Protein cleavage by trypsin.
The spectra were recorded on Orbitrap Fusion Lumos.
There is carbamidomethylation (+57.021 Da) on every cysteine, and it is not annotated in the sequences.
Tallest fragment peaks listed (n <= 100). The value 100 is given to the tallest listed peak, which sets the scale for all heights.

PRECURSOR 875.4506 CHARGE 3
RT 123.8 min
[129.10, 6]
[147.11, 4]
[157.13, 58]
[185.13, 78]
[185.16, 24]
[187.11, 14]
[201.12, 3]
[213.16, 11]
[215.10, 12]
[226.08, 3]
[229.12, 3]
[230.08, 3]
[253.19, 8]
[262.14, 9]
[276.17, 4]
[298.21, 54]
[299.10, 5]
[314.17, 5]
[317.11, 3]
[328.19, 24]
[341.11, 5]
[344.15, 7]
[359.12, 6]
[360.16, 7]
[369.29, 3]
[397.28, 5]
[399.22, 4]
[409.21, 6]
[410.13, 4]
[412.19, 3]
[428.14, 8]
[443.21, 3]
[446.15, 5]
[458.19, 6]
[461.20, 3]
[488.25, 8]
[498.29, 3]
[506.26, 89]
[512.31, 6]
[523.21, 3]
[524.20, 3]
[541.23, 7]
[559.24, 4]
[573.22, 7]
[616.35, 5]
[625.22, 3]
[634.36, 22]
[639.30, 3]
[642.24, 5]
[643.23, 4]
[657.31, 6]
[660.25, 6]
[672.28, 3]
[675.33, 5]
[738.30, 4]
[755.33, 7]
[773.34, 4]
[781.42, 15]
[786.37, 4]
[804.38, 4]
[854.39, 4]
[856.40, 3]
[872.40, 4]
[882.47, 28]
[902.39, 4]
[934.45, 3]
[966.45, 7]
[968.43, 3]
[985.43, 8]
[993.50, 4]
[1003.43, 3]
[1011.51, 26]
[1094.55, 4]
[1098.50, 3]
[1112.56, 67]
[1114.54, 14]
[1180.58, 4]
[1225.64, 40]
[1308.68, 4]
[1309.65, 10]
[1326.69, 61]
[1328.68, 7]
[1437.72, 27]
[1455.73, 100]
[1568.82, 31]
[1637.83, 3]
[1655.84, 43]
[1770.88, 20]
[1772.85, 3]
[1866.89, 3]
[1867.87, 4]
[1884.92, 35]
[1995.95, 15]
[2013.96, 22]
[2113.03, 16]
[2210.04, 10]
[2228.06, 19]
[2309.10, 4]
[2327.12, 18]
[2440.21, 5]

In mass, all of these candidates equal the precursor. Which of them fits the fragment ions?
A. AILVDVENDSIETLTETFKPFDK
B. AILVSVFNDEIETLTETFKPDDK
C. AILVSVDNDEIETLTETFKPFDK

AILVDVENDSIETLTETFKPFDK, labeled A.

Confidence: confident, 99%
Peak identities:
- y12, 1455.73
- y4, 506.26
- b2, 185.13
- y9, 1112.56
- y11, 1326.69
- a2, 157.13
- b3, 298.21
- y14, 1655.84
- y10, 1225.64
- y16, 1884.92
- y13, 1568.82
- y7, 882.47
- y12-H2O, 1437.72
- y8, 1011.51
- internal-LVD, 328.19
- internal-LV-CO, 185.16
- y17, 2013.96
- y5, 634.36
- y15, 1770.88
- y19, 2228.06
- y20, 2327.12
- y18, 2113.03
- y17-H2O, 1995.95
- y6, 781.42
- internal-VD-CO, 187.11
- internal-VD, 215.10
- internal-LV, 213.16
- y19-H2O, 2210.04
- y2, 262.14
- y4-H2O, 488.25
- internal-PFD, 360.16
- internal-DVE, 344.15
- internal-END, 359.12
- y1-H2O, 129.10
- internal-DVEN, 458.19
- y3, 409.21
- b5, 512.31
- y21, 2440.21
- internal-END-H2O, 341.11
- b4, 397.28
- y5-H2O, 616.35
- internal-NDS-H2O, 299.10
- internal-ENDS, 446.15
- internal-VDV, 314.17
- y9-H2O, 1094.55
- y8-H2O, 993.50
- y1, 147.11
- y20-H2O, 2309.10
- internal-FK, 276.17
- y11-H2O, 1308.68
- internal-ND, 230.08
- internal-NDS, 317.11
- internal-VE, 229.12
- internal-SI, 201.12
- y16-NH3^2, 934.45
- a4, 369.29
- y14-H2O, 1637.83
- internal-VDVE, 443.21